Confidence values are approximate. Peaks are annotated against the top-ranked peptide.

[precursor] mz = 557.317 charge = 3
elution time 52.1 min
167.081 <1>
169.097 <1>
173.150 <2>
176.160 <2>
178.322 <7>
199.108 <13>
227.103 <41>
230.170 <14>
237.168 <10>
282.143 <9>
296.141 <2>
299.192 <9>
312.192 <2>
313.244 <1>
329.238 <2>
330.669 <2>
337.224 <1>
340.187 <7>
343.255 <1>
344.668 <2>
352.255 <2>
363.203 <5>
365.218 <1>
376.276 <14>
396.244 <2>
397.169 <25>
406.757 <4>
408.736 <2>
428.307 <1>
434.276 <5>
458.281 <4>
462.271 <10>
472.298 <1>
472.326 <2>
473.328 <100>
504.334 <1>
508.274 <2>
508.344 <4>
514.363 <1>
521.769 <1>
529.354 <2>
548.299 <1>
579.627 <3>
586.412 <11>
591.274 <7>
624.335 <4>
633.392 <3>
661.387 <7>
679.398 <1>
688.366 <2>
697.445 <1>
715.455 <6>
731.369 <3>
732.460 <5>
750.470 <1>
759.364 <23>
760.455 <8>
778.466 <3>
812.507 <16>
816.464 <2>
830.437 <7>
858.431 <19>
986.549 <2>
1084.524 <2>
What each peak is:
473.328 y2
227.103 int PE
397.169 b1
759.364 b5
858.431 b6
812.507 y5
230.170 tag ion
376.276 y1
199.108 int PE-CO
586.412 y3
237.168 y2++
462.271 int PPPAV
760.455 b6-H3PO4
830.437 a6
340.187 int PEI
661.387 b5-H3PO4
591.274 b3
715.455 y4
363.203 int PPPA
406.757 y5++
731.369 a5
396.244 b2-H3PO4
1084.524 b8
986.549 b8-H3PO4
697.445 y4-H2O
365.218 int PPAV
169.097 int PA
Match: [TMT6plex]-S[Phospho]PPPAVPEIPK[TMT6plex]
Estimated confidence: 0.99
Close rivals: nothing close
Modified residues: a TMT 6/10/11-plex tag on the N-terminus, phosphorylation on S1 and a TMT 6/10/11-plex tag on K11; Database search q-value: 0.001; Organism: Mus musculus; Order not fixed by the main ion series: P4-A5

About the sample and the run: The sample derives from Mus musculus. Experimental condition: strain: C57BL/6J; material: quadriceps muscle; extract: TiO2 phosphopeptide enrichment (acetyl-lysine flow-through); sex: male; mixed groups: young, aged, aged + Corylin, pooled reference. Digestion: trypsin. Acquisition instrument: Orbitrap Fusion Lumos.